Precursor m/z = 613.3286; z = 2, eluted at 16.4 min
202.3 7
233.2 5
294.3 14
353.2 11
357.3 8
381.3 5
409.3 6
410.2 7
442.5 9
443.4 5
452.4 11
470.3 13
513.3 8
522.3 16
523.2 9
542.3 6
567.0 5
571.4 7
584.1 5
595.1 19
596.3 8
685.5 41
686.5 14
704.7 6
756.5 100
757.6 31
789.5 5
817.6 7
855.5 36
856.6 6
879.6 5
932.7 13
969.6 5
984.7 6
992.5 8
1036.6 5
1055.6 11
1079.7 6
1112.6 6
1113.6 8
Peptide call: LGAEVAYIDFK
Conf.: 99%
PTMs: none | Precursor mass error: +2.9 ppm | Explained intensity: 69% | Bonds covered: 10 of 10 | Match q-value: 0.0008 | Species: Bombyx mori | Observed mass: 1224.643 Da | Order not fixed by the main ion series: none
Annotation:
202.3 7 ?
233.2 5 ?
294.3 14 y2
353.2 11 b4-H2O
357.3 8 ?
381.3 5 ?
409.3 6 y3
410.2 7 ?
442.5 9 ?
443.4 5 ?
452.4 11 b5-H2O
470.3 13 b5
513.3 8 a6
522.3 16 y4
523.2 9 ?
542.3 6 ?
567.0 5 ?
571.4 7 ?
584.1 5 ?
595.1 19 ?
596.3 8 ?
685.5 41 y5
686.5 14 ?
704.7 6 ?
756.5 100 y6
757.6 31 y6 13C
789.5 5 a8
817.6 7 b8
855.5 36 y7
856.6 6 y7 13C
879.6 5 ?
932.7 13 b9
969.6 5 ?
984.7 6 y8
992.5 8 ?
1036.6 5 ?
1055.6 11 y9
1079.7 6 b10
1112.6 6 y10
1113.6 8 ?

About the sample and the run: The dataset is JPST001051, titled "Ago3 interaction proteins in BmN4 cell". This one is from Bombyx mori. Digestion: trypsin. Instrument used: LTQ Orbitrap Velos. Fragmentation used: CID. Fragment masses are of low resolution, good to about 0.5 m/z.